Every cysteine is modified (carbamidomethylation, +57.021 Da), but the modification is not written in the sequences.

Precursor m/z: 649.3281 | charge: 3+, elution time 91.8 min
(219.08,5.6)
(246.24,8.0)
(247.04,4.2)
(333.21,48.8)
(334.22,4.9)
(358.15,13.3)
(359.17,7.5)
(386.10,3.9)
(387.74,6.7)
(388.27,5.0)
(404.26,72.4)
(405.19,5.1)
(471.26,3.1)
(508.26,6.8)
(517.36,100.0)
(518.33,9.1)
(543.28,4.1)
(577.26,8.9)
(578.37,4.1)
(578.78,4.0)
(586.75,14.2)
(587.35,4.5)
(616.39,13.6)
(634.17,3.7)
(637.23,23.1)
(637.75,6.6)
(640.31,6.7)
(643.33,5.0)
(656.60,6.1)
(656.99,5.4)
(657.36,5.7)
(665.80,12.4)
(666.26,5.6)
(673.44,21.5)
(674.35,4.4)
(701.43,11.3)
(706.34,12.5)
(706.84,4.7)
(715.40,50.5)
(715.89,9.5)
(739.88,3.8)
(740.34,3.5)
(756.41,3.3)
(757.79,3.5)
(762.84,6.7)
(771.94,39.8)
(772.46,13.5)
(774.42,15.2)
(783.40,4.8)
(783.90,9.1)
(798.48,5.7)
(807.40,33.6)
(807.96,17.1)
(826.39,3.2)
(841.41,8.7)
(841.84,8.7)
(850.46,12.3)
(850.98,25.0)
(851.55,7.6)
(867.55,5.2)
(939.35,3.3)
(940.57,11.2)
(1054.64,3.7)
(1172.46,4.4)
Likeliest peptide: FVSEAVHCLETGVIASAR, 98%
Precursor error: -5.3 ppm; Explained intensity: 65%; Bond coverage: 8 of 17; Source protein: enoyl-CoA hydratase (AB1Y20_000089, A0AB34K5D5); Residues: 664-681; Precursor neutral mass: 1944.962 Da; Residues the ladder does not order: F1-V2, S3-E10, A17-R18
Ion assignments:
ion	m/z
y2 +AR	246.24
y3 +S	333.21
y4 +A	404.26
y5 +I	517.36
y6 +V	616.39
y7 +G	673.44
y8 +T	774.42
y8++	387.74
y16++	850.46
b10	1172.46
b10++	586.75
b11++ +T	637.23
b12++ +G	665.80
b13++ +V	715.40
b14++ +I	771.94
y8-H2O	756.41
y16-H2O++	841.41
b13-H2O++	706.34
a2	219.08
b15++ or y15++	807.40
y4 M+1	405.19
y5 M+1	518.33
y7 M+1	674.35

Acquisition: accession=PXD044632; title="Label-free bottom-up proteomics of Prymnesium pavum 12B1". Sample from Prymnesium parvum. Peptides were generated by digestion with trypsin. For these measurements the instrument was Orbitrap Fusion and fragmentation was done by CID. MS2 resolution: low (0.5 m/z tolerance).